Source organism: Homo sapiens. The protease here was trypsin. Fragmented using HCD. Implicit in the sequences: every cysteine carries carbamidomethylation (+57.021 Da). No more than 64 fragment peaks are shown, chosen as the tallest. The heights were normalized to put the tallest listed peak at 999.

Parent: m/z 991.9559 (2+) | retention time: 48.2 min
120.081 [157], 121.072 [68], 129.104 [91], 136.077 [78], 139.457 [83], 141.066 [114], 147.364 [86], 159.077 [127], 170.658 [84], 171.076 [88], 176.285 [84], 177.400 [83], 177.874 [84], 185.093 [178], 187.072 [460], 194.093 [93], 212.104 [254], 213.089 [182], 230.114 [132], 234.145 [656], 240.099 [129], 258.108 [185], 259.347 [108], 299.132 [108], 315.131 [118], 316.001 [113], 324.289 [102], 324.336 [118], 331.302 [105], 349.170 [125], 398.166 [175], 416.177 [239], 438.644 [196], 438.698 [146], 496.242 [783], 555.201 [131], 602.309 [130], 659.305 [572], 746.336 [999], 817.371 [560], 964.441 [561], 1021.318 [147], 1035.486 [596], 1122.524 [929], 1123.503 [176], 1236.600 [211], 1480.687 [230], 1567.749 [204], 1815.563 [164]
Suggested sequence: GEQTSSGTLSAFASYFN(+0.98)SK
Confidence: secure, 99%
Modified residues: deamidation on N17 | Theoretical neutral mass: 1981.8905 Da | Precursor mass error: +3.4 ppm | Intensity explained: 72% | Organism: Homo sapiens | Residues the ladder does not order: G1-E2, S6-L9, S18-K19
Ion assignments: y6 (746.336) | y10 (1122.524) | y4 (496.242) | y2 (234.145) | y9 (1035.486) | y5 (659.305) | y8 (964.441) | y7 (817.371) | b2 (187.072) | int. QT-H2O (212.104) | b4 (416.177) | y14 (1480.687) | y15 (1567.749) | int. EQ (258.108) | b4-H2O (398.166) | immonium F (120.081) | int. QT (230.114) | int. EQ-H2O (240.099) | a2 (159.077) | y3 (349.170) | b3 (315.131) | y1-H2O (129.104) | immonium Y (136.077)